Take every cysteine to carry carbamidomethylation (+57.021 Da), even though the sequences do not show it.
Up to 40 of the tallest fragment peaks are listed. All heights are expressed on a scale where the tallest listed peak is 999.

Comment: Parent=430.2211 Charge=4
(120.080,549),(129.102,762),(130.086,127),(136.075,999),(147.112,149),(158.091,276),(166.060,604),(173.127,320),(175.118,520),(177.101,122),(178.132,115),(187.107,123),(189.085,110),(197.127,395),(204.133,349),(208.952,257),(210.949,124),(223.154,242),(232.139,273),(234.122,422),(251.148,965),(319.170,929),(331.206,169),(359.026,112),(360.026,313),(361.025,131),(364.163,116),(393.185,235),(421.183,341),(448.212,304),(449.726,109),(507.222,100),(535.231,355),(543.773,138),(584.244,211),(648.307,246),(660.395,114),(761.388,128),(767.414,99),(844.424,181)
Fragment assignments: [(175.118, "y(1) +R"), (232.139, "y(2) +G"), (319.170, "y(3) +S"), (448.212, "y(4) +E"), (251.148, "b(2) +IH"), (648.307, "b(6)"), (393.185, "b(7) 2+ +H"), (449.726, "b(8) 2+ +L"), (158.091, "y(1)-NH3"), (223.154, "a(2)")]
Likeliest peptide: IHPDGQHLLTASESGR, probability 0.99
Monoisotopic mass: 1716.8543 Da | Matched intensity: 34% | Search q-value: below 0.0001 | Species: Phaeodactylum tricornutum | Observed mass: 1716.855 Da | Stretches of unproven order: I1-H2, P3-Q6, L9-S12

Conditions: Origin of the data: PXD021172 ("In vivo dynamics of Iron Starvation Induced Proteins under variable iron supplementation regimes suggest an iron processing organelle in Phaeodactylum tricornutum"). Sample species: Phaeodactylum tricornutum. Experimental condition: material: cells. Protein digestion was performed with trypsin. Source instrument: Q Exactive Plus.